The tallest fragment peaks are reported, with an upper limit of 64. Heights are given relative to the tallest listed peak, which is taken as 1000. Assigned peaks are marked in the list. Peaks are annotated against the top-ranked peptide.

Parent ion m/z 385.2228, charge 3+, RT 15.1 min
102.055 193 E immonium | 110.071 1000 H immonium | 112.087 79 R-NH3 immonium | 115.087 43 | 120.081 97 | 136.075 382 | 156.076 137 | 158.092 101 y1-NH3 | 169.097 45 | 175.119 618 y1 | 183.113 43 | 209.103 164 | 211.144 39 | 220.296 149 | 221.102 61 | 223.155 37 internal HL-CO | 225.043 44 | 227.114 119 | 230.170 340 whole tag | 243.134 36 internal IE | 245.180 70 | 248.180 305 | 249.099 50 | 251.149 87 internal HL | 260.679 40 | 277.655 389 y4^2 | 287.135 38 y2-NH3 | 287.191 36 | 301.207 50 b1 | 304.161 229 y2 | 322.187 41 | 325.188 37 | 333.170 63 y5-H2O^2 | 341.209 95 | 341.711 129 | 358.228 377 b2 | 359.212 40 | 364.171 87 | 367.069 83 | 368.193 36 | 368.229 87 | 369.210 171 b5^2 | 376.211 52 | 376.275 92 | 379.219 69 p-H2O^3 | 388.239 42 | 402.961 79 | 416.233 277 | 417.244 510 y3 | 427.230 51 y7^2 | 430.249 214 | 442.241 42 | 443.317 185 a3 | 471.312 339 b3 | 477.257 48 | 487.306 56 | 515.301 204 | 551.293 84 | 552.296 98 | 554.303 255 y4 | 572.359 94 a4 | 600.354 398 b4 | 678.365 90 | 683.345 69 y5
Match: [TMT6plex]-AGIEHLER
Probability: 0.99
Modified residues: a TMT 6/10/11-plex tag on the N-terminus
Elemental formula: C47[13C]4H85N14[15N]O15
Calculated monoisotopic mass: 1152.6454 Da
Share of listed intensity explained: 60%
Neutral mass: 1152.647 Da

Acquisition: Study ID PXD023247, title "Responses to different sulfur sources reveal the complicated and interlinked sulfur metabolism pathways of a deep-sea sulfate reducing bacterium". The sample originates from Oceanidesulfovibrio marinus. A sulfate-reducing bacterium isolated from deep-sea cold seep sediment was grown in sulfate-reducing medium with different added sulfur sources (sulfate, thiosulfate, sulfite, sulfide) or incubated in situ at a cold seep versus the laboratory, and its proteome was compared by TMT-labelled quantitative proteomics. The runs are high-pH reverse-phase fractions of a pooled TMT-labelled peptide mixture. Recorded for this sample: run type: fraction series; strain: CS1; material: cells. The digesting enzyme was trypsin. Instrument: Q Exactive Plus, HCD.